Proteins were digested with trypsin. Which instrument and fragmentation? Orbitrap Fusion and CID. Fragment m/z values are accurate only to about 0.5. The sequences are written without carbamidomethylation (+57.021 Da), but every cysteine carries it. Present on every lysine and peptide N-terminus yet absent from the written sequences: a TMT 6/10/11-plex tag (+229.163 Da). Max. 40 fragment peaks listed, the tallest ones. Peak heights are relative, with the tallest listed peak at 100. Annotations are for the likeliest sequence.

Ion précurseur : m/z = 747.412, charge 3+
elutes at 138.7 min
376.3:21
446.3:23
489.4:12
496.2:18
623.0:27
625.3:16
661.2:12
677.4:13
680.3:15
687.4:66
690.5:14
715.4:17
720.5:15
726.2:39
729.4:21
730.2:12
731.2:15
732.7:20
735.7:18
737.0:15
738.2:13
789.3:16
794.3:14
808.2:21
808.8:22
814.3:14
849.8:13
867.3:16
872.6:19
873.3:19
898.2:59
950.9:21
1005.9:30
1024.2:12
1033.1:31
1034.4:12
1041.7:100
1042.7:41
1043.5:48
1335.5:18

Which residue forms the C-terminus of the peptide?
Arginine, written R.

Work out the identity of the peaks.
496.2 = y4, 625.3 = y5 +E, 867.3 = y7 +LE, 677.4 = y9^2+ +KE, 898.2 = y13^2+, 446.3 = b2 +TD, 661.2 = b4 +SQ, 623.0 = b7^2+ +ILK, 687.4 = b8^2+ +E, 808.8 = b10^2+ +LE, 873.3 = b11^2+ +E

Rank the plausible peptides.
TDSQILKELEESSFR
Reliability: 0.99

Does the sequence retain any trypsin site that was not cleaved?
Yes; the enzyme missed 1, after K7.

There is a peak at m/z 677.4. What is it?
What appears at m/z 677.4 is y9^2+, namely the last 9 residues (KELEESSFR), charge 2+.

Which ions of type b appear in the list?
b2, b4, b7, b8, b10 and b11.